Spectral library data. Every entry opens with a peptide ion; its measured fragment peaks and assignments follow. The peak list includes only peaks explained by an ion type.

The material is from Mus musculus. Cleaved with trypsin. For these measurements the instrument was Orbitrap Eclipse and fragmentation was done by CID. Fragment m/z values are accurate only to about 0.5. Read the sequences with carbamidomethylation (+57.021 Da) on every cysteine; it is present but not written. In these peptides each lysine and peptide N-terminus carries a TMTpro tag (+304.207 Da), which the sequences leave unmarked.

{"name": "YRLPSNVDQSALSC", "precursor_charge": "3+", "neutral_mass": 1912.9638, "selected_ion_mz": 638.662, "peak_mz": [825.32,868.79,768.72,266.07,733.13,689.56,379.16,361.07], "RelativeIntensity": [100,58,35,15,6,6,3,2], "label": ["b12++","b13++","b11++","y2+","b10++","b9++","y3+","y3-H2O+"]}
Estimated confidence: near certain

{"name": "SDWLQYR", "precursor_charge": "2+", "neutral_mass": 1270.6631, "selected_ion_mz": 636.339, "peak_mz": [765.47,934.54,507.30,338.25,806.42,1097.59,693.35,627.33,321.28,508.16,935.39], "RelativeIntensity": [100,59,56,26,10,8,8,7,7,2,2], "label": ["y5+","b5+","b2+","y2+","b4+","b6+","b3+","p-H2O++","y2-NH3+","b2+ iso1","b5+ iso1"]}
Estimated confidence: near certain

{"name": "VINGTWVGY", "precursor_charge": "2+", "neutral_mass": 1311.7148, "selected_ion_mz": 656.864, "peak_mz": [975.65,647.92,789.50,338.16,524.42,517.40,796.45,1131.54,1074.57,771.50], "RelativeIntensity": [100,49,32,30,21,13,10,9,9,8], "label": ["b6+","p-H2O++","b5+","y3+","y4+","b2+","y7+","b8+","b7+","b5-H2O+"]}
Estimated confidence: near certain